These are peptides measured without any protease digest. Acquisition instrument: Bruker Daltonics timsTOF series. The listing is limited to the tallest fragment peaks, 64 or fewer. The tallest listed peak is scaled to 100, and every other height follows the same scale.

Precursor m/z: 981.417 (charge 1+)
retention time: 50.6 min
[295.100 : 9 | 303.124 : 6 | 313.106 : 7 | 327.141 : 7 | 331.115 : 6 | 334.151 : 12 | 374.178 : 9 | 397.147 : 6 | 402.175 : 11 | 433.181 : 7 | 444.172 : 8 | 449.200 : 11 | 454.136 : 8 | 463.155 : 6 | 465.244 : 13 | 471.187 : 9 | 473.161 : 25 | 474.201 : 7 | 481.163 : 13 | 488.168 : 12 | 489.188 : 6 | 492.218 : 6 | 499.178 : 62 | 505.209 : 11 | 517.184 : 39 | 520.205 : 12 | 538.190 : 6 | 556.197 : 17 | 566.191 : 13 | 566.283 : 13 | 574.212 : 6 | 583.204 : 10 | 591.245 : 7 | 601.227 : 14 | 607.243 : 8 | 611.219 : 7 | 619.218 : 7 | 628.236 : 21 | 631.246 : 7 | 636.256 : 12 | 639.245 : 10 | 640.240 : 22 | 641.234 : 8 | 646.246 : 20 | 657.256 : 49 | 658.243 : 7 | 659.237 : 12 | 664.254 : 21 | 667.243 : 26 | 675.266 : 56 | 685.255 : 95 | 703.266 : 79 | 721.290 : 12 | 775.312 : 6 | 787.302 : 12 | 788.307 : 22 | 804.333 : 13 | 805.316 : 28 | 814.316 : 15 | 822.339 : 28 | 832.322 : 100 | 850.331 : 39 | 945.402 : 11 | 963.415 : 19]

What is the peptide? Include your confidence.
GEDGGTWFL (prob. 99%)

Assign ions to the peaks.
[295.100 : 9 unknown | 303.124 : 6 unknown | 313.106 : 7 unknown | 327.141 : 7 unknown | 331.115 : 6 unknown | 334.151 : 12 unknown | 374.178 : 9 unknown | 397.147 : 6 unknown | 402.175 : 11 GGTW internal | 433.181 : 7 unknown | 444.172 : 8 unknown | 449.200 : 11 unknown | 454.136 : 8 unknown | 463.155 : 6 unknown | 465.244 : 13 y3 | 471.187 : 9 unknown | 473.161 : 25 unknown | 474.201 : 7 unknown | 481.163 : 13 unknown | 488.168 : 12 unknown | 489.188 : 6 a6 | 492.218 : 6 GTWF internal | 499.178 : 62 b6-H2O | 505.209 : 11 unknown | 517.184 : 39 b6 | 520.205 : 12 unknown | 538.190 : 6 unknown | 556.197 : 17 unknown | 566.191 : 13 unknown | 566.283 : 13 y4 | 574.212 : 6 unknown | 583.204 : 10 unknown | 591.245 : 7 unknown | 601.227 : 14 unknown | 607.243 : 8 unknown | 611.219 : 7 unknown | 619.218 : 7 unknown | 628.236 : 21 unknown | 631.246 : 7 unknown | 636.256 : 12 unknown | 639.245 : 10 unknown | 640.240 : 22 unknown | 641.234 : 8 unknown | 646.246 : 20 unknown | 657.256 : 49 unknown | 658.243 : 7 unknown | 659.237 : 12 unknown | 664.254 : 21 unknown | 667.243 : 26 unknown | 675.266 : 56 a7 | 685.255 : 95 b7-H2O | 703.266 : 79 b7 | 721.290 : 12 unknown | 775.312 : 6 unknown | 787.302 : 12 unknown | 788.307 : 22 unknown | 804.333 : 13 unknown | 805.316 : 28 unknown | 814.316 : 15 unknown | 822.339 : 28 a8 | 832.322 : 100 b8-H2O | 850.331 : 39 b8 | 945.402 : 11 unknown | 963.415 : 19 precursor-H2O]

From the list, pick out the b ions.
b6, b7 and b8.

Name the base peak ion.
The peak at m/z 832.322 is assigned to b8-H2O, which represents the first 8 residues (GEDGGTWF), charge 1+ after loss of water.